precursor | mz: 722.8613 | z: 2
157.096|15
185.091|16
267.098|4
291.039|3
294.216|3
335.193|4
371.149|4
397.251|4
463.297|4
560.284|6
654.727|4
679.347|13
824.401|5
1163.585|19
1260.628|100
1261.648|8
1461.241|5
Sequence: SPPPELTDTATSTK - 0.90
Modifications: none | Elemental formula: C61H101N15O25 | Mass error: -0.9 ppm | Matched intensity: 79% | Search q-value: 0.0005 | Protein: Proliferation marker protein Ki-67 (MKI67, P46013) | Protein positions: 2588-2601 | Taxon: Homo sapiens | Measured neutral mass: 1443.708 Da | Residues the ladder does not order: P4-L6, T7-T11, S12-K14
Marked peaks:
157.096|15 [a2]
185.091|16 [b2]
267.098|4 [n/a]
291.039|3 [n/a]
294.216|3 [n/a]
335.193|4 [y3]
371.149|4 [n/a]
397.251|4 [n/a]
463.297|4 [n/a]
560.284|6 [n/a]
654.727|4 [n/a]
679.347|13 [y13++]
824.401|5 [y8]
1163.585|19 [y11]
1260.628|100 [y12]
1261.648|8 [n/a]
1461.241|5 [n/a]

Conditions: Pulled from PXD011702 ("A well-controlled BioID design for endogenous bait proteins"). The analysed material came from Homo sapiens. The sample: strain: HCT116; material: cells; treatment: doxorubicin and biotin; dose: doxorubicin 1 µM; biotin 50 µM; time: 24 h; medium: McCoy's 5A with dialyzed FBS; extract: streptavidin enrichment of biotinylated proteins. Proteins were digested with trypsin. MS instrument: Q Exactive. Fragment peaks have been charge-reduced to 1+ wherever their charge could be determined.